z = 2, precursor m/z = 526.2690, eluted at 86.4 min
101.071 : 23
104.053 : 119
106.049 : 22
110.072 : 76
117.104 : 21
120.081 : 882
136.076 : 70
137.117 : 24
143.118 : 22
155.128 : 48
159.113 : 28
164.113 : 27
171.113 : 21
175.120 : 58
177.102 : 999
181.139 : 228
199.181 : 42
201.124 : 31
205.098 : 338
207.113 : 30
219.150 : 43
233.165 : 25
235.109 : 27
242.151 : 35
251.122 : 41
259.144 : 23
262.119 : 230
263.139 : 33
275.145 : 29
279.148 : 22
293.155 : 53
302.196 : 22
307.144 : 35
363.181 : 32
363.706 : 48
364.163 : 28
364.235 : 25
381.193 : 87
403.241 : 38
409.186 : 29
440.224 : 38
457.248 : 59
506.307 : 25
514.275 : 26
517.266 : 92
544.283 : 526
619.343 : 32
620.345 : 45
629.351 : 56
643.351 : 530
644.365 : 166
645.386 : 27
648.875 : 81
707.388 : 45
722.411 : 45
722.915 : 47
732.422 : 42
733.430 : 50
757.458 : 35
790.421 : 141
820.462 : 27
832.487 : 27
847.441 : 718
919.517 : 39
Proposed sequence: GFGFVSFER[Label:13C(6)], high
Modified residues: a heavy SILAC label on R9
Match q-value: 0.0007
Measured neutral mass: 1050.523 Da
Labelled peaks:
m/z 177.102: a2
m/z 120.081: F immonium
m/z 847.441: y7
m/z 643.351: y5
m/z 544.283: y4
m/z 205.098: b2
m/z 262.119: b3
m/z 181.139: y1
m/z 790.421: y6
m/z 517.266: prec-H2O++
m/z 381.193: a4
m/z 457.248: y3
m/z 293.155: y2-NH3
m/z 440.224: y3-NH3
m/z 207.113: internal SF-CO
m/z 409.186: b4
m/z 235.109: internal SF
m/z 164.113: y1-NH3

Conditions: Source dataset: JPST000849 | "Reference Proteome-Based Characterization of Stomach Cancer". Organism of origin: Homo sapiens. Conditions of this sample: strain: SNU-1; material: cells; health: stomach cancer; fraction: fraction 7. Digested with trypsin. Fragment spectra were generated by HCD and measured on Q Exactive.